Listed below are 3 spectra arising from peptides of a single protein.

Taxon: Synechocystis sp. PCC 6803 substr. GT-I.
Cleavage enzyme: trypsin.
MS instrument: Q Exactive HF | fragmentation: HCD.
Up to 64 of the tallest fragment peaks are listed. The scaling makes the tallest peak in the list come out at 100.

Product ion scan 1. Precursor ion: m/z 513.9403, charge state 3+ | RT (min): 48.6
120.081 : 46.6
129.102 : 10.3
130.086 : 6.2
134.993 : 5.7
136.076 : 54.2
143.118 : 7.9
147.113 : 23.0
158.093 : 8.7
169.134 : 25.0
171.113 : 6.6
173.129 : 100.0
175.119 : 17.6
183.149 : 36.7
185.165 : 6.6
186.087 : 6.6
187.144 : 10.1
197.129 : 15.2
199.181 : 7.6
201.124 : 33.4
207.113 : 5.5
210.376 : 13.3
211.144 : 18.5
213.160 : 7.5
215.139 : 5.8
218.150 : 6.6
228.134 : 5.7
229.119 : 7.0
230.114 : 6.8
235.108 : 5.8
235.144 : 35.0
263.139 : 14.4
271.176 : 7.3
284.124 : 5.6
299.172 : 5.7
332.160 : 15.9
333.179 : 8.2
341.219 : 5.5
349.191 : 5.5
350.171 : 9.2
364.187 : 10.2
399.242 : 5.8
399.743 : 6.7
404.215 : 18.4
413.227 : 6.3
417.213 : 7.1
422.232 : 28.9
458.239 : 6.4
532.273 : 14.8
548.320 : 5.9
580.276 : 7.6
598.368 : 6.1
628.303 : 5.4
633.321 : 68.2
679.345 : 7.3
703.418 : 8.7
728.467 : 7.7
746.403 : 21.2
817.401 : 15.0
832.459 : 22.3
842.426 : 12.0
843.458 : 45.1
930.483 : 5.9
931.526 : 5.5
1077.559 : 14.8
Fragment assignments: 120.081 imm. F; 129.102 y1-H2O; 130.086 y1-NH3; 136.076 imm. Y; 147.113 y1; 173.129 a2; 183.149 PI-CO internal; 187.144 IT-CO internal; 197.129 IT-H2O internal; 201.124 b2; 207.113 SF-CO internal; 211.144 PI internal; 215.139 IT internal; 230.114 TQ internal; 235.108 SF internal; 235.144 YV-CO internal; 263.139 YV internal; 332.160 SFP internal; 333.179 y3; 350.171 YVS internal; 364.187 b3; 404.215 y4; 413.227 y8-H2O++; 422.232 y8++; 532.273 y5; 633.321 y6; 679.345 b6-H2O; 746.403 y7; 843.458 y8; 1077.559 y10
ID: SIYVSFPITQAGEK, probability 0.99

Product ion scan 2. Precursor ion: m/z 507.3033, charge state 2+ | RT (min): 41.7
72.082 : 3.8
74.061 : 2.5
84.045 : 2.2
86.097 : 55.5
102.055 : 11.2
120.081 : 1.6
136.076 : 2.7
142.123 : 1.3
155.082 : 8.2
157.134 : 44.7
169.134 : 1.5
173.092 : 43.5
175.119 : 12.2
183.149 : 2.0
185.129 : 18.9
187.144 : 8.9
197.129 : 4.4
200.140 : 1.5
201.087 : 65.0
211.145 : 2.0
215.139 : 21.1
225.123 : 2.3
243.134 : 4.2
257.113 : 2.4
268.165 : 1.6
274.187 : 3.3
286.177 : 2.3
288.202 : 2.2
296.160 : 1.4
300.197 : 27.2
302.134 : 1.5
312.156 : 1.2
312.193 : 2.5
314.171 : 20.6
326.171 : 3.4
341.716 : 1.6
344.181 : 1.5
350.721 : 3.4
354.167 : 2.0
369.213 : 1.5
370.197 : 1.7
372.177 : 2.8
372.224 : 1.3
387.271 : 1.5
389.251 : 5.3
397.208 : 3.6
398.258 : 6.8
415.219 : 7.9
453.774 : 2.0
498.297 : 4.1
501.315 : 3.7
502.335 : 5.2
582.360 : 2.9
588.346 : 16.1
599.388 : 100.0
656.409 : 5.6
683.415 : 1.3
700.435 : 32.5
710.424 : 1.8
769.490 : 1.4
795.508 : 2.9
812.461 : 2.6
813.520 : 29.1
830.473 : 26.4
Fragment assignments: 74.061 imm. T; 84.045 imm. E-H2O; 86.097 imm. L/I; 102.055 imm. E; 173.092 a2; 175.119 y1; 183.149 PL-CO internal; 187.144 LT-CO internal; 197.129 LT-H2O internal; 201.087 b2; 211.145 PL internal; 215.139 LT internal; 225.123 EL-H2O internal; 243.134 EL internal; 286.177 a3; 288.202 y2; 296.160 b3-H2O; 300.197 y5++; 312.193 LTP internal; 314.171 b3; 326.171 ELT-H2O internal; 341.716 y6-H2O++; 344.181 ELT internal; 350.721 y6++; 372.224 y3-NH3; 389.251 y3; 397.208 b4-H2O; 398.258 y7-H2O++; 415.219 b4; 498.297 prec-H2O++; 502.335 y4; 582.360 y5-NH3; 599.388 y5; 683.415 y6-NH3; 700.435 y6; 795.508 y7-H2O; 813.520 y7
ID: AELTPLTLR, probability 0.99
Likely also present: AIELSNIVR, 2+, precursor 507.80. Ions: 185.129 b2; 274.187 y2; 387.271 y3; 501.315 y4; 588.346 y5; 830.473 y7

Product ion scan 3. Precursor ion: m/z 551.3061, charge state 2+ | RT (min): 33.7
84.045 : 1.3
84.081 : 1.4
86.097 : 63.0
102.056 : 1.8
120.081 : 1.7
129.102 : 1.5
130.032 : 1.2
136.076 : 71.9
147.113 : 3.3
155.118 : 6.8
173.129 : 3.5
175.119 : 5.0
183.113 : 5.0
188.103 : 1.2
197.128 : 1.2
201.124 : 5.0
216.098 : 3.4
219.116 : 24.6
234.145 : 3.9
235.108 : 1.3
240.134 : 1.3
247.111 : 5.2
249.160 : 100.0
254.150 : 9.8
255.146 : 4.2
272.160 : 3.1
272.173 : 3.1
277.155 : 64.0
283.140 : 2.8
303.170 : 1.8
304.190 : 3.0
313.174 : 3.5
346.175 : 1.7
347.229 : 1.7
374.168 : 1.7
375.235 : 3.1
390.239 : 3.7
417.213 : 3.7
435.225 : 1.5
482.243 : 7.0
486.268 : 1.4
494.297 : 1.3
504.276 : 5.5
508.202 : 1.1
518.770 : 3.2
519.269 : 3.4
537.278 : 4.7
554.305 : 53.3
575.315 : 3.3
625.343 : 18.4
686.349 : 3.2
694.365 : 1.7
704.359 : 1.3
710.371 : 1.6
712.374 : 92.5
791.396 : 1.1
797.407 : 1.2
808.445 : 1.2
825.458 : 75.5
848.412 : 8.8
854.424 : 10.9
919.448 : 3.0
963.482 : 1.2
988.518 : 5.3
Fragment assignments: 86.097 imm. L/I; 136.076 imm. Y; 173.129 IS-CO internal; 175.119 y1; 183.113 IS-H2O internal; 201.124 IS internal; 249.160 a2; 254.150 ISA-H2O internal; 255.146 y2-NH3; 272.160 ISA internal; 272.173 y2; 277.155 b2; 283.140 APN internal; 313.174 y6++; 390.239 b3; 435.225 YISA internal; 537.278 y5-NH3; 554.305 y5; 625.343 y6; 694.365 y7-H2O; 712.374 y7; 825.458 y8; 988.518 y9
ID: LYISAPNAPR, probability 0.99

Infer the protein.
Isoleucine--tRNA ligase (ileS, P73505).

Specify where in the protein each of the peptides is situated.
AELTPLTLR (118-126), SIYVSFPITQAGEK (213-226), LYISAPNAPR (753-762).

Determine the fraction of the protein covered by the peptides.
The peptides include 33 of the 988 residues of the protein (3%).